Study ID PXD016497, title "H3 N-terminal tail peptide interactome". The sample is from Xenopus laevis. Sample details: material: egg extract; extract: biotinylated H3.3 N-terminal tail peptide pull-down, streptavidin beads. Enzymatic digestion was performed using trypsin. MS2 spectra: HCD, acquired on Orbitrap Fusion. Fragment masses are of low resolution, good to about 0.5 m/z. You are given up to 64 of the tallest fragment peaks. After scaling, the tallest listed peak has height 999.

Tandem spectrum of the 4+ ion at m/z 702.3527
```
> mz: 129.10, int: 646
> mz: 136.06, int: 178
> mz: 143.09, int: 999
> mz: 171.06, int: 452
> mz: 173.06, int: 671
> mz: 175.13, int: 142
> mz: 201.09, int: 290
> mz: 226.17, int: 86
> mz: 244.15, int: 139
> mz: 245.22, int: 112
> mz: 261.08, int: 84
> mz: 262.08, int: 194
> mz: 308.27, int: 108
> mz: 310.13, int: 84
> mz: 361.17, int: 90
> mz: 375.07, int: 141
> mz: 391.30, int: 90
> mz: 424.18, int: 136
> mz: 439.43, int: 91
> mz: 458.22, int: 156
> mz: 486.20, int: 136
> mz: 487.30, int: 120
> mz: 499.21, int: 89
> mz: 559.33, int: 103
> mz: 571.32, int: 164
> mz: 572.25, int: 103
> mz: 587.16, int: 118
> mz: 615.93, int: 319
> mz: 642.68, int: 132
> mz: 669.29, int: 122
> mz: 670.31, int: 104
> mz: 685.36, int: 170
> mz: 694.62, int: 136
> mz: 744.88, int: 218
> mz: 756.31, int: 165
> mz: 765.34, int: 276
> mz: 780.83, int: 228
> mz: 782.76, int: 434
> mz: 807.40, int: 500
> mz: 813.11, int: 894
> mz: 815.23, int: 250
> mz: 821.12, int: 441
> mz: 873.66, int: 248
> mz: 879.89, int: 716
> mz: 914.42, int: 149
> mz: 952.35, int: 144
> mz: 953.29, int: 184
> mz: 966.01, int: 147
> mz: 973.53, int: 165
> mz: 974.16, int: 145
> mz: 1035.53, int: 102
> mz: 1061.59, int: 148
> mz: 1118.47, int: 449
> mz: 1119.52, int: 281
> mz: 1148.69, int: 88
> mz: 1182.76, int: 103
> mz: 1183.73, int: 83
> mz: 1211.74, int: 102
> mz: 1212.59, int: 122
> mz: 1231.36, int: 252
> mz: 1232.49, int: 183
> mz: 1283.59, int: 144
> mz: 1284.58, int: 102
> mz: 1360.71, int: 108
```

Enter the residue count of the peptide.
Residues: 26.

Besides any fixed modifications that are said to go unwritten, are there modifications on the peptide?
No, nothing to report.

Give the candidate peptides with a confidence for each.
AVGSAGSDDKLGFLKEIGFDEVFNYK, probability 99%

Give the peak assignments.
143.09 a2; 879.89 y24(3+); 129.10 y1-H2O; 171.06 b2; 1118.47 y9; 1119.52 y9 M+1; 1231.36 y10; 873.66 b18(2+); 744.88 y12(2+); 1232.49 y10 M+1; 136.06 imm Y; 571.32 y4; 914.42 y7; 1061.59 y8; 424.18 y3; 1360.71 y11; 1182.76 y20(2+); 310.13 y2

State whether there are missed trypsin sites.
The number of missed sites is 2: after K10 and K15.

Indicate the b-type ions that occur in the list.
b2 and b18.